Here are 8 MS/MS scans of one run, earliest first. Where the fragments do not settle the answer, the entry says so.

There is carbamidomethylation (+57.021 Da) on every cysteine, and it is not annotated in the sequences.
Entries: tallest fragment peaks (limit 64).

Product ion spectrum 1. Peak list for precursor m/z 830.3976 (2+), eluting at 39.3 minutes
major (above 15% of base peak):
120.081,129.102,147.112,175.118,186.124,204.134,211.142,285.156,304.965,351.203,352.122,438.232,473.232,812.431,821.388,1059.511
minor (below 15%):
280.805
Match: KSDAAQGATSASFSFGK
Probability correct: 0.90
Other candidates: none close
Mass error: -5.6 ppm; Intensity explained: 65%; Species: Mus musculus; Order not fixed by the main ion series: K1-A5, G7-F13
Matched peaks:
120.081,imm F
129.102,y1-H2O
147.112,y1
186.124,y2-H2O
204.134,y2
351.203,y3
438.232,y4
473.232,b5
821.388,precursor-H2O++
1059.511,y11

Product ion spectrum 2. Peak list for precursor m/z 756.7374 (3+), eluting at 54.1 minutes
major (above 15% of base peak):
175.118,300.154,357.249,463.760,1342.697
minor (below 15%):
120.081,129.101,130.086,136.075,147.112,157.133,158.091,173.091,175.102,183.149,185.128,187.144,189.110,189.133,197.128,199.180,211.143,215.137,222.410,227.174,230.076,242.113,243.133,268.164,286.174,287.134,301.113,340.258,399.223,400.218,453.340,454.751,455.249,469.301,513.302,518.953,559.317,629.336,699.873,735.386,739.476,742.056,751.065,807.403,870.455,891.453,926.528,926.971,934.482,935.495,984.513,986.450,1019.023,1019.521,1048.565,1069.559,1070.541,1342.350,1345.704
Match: LTALAEDRPLFDGPGRPSVTR
Probability correct: 0.90
Other candidates: none close
Mass error: -5.2 ppm; Intensity explained: 57%; Species: Mus musculus; Order not fixed by the main ion series: L1-T2, L4-R8, P9-D12, G13-R16, P17-T20
Matched peaks:
120.081,imm F
157.133,AL-CO internal
158.091,y1-NH3
173.091,TA internal
175.118,y1
183.149,PL-CO internal
185.128,AL internal
187.144,a2
197.128,b2-H2O
211.143,PL internal
215.137,b2
268.164,b3-H2O
286.174,b3
454.751,y9-H2O++
455.249,y9-NH3++
463.760,y9++
559.317,y5
699.873,y13++
751.065,precursor-NH3+++
870.455,b8
891.453,y16-NH3++
926.971,y17-NH3++
1019.023,y19-NH3++
1069.559,y20-NH3++
1342.697,b12

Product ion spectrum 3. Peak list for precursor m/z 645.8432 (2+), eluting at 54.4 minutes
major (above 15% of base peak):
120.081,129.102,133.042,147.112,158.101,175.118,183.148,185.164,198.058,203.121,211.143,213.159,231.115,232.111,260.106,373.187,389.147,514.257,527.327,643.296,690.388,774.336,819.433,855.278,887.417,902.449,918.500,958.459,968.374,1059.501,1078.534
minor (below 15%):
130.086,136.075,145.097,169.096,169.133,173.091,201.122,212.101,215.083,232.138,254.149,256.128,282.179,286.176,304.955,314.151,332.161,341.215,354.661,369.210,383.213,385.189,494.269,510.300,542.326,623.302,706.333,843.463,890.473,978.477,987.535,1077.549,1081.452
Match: LVCVEYPGVVR
Probability correct: 0.99
Other candidates: none close
Mass error: -6.5 ppm; Intensity explained: 38%; Species: Mus musculus; Order not fixed by the main ion series: L1-V2, P7-V10
Matched peaks:
133.042,imm C(cam)
136.075,imm Y
175.118,y1
185.164,a2
213.159,b2
254.149,PGV internal
373.187,b3
389.147,CVE internal
510.300,y5-NH3
527.327,y5
690.388,y6
819.433,y7
918.500,y8
1078.534,y9

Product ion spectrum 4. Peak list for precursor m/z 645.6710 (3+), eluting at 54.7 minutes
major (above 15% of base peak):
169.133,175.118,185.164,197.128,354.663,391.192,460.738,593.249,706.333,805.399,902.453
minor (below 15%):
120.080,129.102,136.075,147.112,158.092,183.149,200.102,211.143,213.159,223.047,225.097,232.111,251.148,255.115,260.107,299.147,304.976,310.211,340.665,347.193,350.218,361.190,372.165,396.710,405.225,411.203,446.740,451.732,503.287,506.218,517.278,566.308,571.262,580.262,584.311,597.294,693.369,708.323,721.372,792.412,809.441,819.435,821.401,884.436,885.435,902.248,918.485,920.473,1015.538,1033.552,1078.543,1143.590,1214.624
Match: VLHSFHAQLPVLSDSER
Probability correct: 0.99
Other candidates: none close
Mass error: -5.1 ppm; Intensity explained: 77%; Species: Mus musculus; Order not fixed by the main ion series: V1-L2, S4-F5, S15-E16
Matched peaks:
120.080,imm F
158.092,y1-NH3
169.133,PV-CO internal
175.118,y1
183.149,LP-CO internal
185.164,a2
197.128,PV internal
200.102,AQ internal
211.143,LP internal
213.159,b2
225.097,HS internal
251.148,LH internal
310.211,LPV internal
350.218,b3
361.190,b6++
372.165,HSF internal
391.192,y3
396.710,b7++
451.732,y8++
460.738,b8++
506.218,y4
517.278,b9++
566.308,b5-H2O
584.311,b5
593.249,y5
706.333,y6
721.372,b6
792.412,b7
805.399,y7
884.436,y8-H2O
885.435,y8-NH3
902.453,y8
920.473,b8
1015.538,y9
1033.552,b9
1143.590,y10
1214.624,y11

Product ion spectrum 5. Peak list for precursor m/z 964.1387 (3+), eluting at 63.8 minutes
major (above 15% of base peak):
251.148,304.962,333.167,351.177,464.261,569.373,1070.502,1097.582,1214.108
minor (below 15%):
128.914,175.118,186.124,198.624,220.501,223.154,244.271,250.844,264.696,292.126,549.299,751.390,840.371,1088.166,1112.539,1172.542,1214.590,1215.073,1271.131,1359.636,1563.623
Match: NVHLWTPTEGGSWNVDQRPFVGHTR
Probability correct: 0.60
Other candidates: anything else (0.40)
Matched peaks:
175.118,y1
186.124,a2
223.154,HL-CO internal
251.148,HL internal
333.167,b3-H2O
351.177,b3
464.261,b4
549.299,y9++
751.390,b6
1070.502,y19++
1097.582,y9
1112.539,y20-NH3++

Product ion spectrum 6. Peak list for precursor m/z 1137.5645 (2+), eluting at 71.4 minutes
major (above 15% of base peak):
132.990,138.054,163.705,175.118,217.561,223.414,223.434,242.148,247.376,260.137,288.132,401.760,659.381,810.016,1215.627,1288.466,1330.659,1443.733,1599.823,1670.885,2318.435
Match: TWMQGAGVLDANTAAQSGVGLAR
Probability correct: 0.90
Other candidates: none close
Mass error: -3.4 ppm; Intensity explained: 64%; Order not fixed by the main ion series: T1-W2, M3-G5, G7-V8, A11-Q16, S17-A22
Matched peaks:
175.118,y1
242.148,GLA internal
260.137,a2
288.132,b2
659.381,y7
1215.627,y13
1330.659,y14
1443.733,y15
1599.823,y17
1670.885,y18

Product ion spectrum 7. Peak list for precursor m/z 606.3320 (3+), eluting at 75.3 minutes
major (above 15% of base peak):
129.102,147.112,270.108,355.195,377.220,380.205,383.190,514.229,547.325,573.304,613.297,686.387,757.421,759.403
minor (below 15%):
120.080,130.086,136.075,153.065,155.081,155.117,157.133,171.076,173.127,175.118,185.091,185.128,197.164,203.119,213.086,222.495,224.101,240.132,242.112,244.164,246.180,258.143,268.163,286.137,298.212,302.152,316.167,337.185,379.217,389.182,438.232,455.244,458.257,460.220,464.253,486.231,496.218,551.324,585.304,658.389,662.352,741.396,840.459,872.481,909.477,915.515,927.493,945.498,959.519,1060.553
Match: KEMALLATSLPDGIMVK
Probability correct: 0.99
Other candidates: none close
Mass error: -5.3 ppm; Intensity explained: 75%; Species: Mus musculus; Order not fixed by the main ion series: K1-E2, G13-I14
Matched peaks:
129.102,y1-H2O
130.086,y1-NH3
147.112,y1
157.133,AL-CO internal
185.091,PD-CO internal
185.128,AL internal
213.086,PD internal
240.132,b2-H2O
246.180,y2
258.143,b2
270.108,PDG internal
286.137,DGI internal
298.212,ALL internal
302.152,GIM internal
316.167,MAL internal
377.220,y3
379.217,b7++
380.205,y7++
383.190,LPDG internal
389.182,b3
460.220,b4
464.253,b9-H2O++
514.229,PDGIM internal
547.325,y5
573.304,b5
613.297,PDGIMV internal
658.389,a6
662.352,y6
686.387,b6
741.396,y7-H2O
757.421,b7
759.403,y7
840.459,b8-H2O
872.481,y8
927.493,b9-H2O
945.498,b9
959.519,y9

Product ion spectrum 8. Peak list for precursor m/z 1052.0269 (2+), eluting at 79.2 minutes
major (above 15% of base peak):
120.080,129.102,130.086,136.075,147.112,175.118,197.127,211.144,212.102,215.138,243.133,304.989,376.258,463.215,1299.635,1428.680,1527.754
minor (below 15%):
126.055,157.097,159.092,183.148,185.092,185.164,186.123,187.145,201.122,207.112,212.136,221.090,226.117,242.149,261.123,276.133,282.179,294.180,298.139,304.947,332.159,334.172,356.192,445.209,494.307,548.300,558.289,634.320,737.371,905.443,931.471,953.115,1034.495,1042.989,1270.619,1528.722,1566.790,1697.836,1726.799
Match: EIYGLVETFNFRPNEFK
Probability correct: 0.99
Other candidates: none close
Mass error: -3.8 ppm; Intensity explained: 59%; Species: Mus musculus; Order not fixed by the main ion series: E1-I2, T8-R12, N14-E15
Matched peaks:
120.080,imm F
129.102,y1-H2O
130.086,y1-NH3
136.075,imm Y
147.112,y1
212.102,PN internal
215.138,a2
221.090,YG internal
243.133,b2
294.180,y2
334.172,IYG internal
445.209,b4-H2O
463.215,b4
558.289,b5-H2O
634.320,y5
905.443,b15++
1034.495,y8-NH3
1299.635,y10
1428.680,y11
1527.754,y12
1566.790,b13
1697.836,y14

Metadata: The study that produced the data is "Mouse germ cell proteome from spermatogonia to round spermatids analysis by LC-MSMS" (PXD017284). Species of origin: Mus musculus. The sample: material: male germ cells; fraction: fraction 4. Protease: trypsin. Instrument: Q Exactive HF, HCD.